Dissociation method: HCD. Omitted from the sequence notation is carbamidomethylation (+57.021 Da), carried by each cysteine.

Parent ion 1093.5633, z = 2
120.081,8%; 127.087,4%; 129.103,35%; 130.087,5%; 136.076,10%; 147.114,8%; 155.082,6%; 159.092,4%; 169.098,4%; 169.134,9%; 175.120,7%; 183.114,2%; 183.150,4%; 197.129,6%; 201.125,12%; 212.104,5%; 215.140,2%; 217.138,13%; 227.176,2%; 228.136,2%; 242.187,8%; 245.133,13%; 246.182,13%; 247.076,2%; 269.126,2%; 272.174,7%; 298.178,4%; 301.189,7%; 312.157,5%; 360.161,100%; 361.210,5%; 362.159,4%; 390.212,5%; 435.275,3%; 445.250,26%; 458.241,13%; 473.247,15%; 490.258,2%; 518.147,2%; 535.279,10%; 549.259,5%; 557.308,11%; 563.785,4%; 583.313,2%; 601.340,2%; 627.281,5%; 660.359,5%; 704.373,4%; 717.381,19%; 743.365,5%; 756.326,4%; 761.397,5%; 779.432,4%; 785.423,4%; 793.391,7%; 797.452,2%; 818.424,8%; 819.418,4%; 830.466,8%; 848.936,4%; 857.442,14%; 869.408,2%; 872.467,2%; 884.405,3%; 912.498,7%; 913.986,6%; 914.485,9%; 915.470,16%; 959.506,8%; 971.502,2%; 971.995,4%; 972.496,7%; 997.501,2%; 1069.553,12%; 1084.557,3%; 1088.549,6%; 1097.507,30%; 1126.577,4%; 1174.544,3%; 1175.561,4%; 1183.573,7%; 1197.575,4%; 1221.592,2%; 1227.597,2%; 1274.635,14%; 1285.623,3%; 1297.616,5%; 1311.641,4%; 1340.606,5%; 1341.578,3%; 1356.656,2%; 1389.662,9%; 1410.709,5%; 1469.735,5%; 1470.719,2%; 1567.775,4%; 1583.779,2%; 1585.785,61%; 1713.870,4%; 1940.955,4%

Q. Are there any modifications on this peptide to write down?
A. No, none to report.

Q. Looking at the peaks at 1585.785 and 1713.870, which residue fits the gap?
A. Observed 128.085, residue mass 128.095, matched to lysine (K).

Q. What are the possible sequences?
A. LMDIKPVDWEEIGGLEDVK (99%)

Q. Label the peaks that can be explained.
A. y1+ at 147.114, y2+ at 246.182, y3+ at 361.210, y4+ at 490.258, y6+ at 660.359, y7+ at 717.381, y8+ at 830.466, y9+ at 959.506, y10+ at 1088.549, y11+ at 1274.635, y12+ at 1389.662, y14+ at 1585.785, y14++ at 793.391, y15+ at 1713.870, y15++ at 857.442, y16++ at 913.986, y17++ at 971.502, b2+ at 245.133, b3+ at 360.161, b4+ at 473.247, b5+ at 601.340, b7+ at 797.452, b8+ at 912.498, b10+ at 1227.597, b11+ at 1356.656, b12+ at 1469.735, b14+ at 1583.779, b15++ at 848.936, b17+ at 1940.955, y1-H2O+ at 129.103, y1-NH3+ at 130.087, y13-H2O+ at 1470.719, y14-H2O+ at 1567.775, a2+ at 217.138, a4+ at 445.250, precursor-H2O++ at 1084.557, internal PV-CO at 169.134, internal PV at 197.129, internal IGG at 228.136, internal IK at 242.187, internal MD at 247.076, internal PVD at 312.157, internal PVDWE at 627.281, internal PVDWEE at 756.326, immonium W at 159.092, y16++ isotope at 914.485, y17++ isotope at 971.995, y17++ 2nd isotope at 972.496